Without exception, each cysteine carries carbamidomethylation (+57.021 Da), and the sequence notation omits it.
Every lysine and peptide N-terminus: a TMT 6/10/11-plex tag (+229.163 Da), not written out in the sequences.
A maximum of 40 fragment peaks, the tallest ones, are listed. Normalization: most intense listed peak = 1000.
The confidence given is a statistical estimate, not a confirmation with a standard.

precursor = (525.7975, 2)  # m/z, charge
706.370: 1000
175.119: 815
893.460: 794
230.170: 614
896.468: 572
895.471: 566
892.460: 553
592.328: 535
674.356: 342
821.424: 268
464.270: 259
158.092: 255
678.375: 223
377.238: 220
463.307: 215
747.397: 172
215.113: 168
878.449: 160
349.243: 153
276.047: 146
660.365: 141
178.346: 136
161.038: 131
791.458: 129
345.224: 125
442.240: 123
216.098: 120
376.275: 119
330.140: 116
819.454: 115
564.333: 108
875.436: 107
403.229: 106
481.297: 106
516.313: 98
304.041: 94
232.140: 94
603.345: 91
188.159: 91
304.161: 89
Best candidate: FSQNIGR, probability 99%
Modified residues: only the fixed ones
Chemical formula: C43[13C]4H76N13[15N]O13
Calculated monoisotopic mass: 1049.5821 Da
Share of listed intensity explained: 54%
Backbone bonds with an ion: 6 of 6
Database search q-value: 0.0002
Order not shown by the fragments: none
Annotation:
ion	m/z
y1	175.119
y2	232.140
y3	345.224
y6	674.356
b1	377.238
b2	464.270
b3	592.328
b4	706.370
b5	819.454
y1-NH3	158.092
y2-NH3	215.113
y4-NH3	442.240
a1	349.243
a3	564.333
a4	678.375
a5	791.458
internal SQ	216.098
internal SQN	330.140
intact tag	230.170

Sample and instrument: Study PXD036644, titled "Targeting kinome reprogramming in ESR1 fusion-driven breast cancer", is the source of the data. The study's record names Homo sapiens and Mus musculus. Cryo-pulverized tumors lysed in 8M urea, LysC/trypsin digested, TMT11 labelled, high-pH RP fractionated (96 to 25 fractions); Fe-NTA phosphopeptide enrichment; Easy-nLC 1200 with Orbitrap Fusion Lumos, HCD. Conditions of this sample: material: patient-derived xenograft tumor; clinical group: ER-positive breast cancer; fraction: 04. For digestion, trypsin was used. The technique used to fragment the peptides was HCD.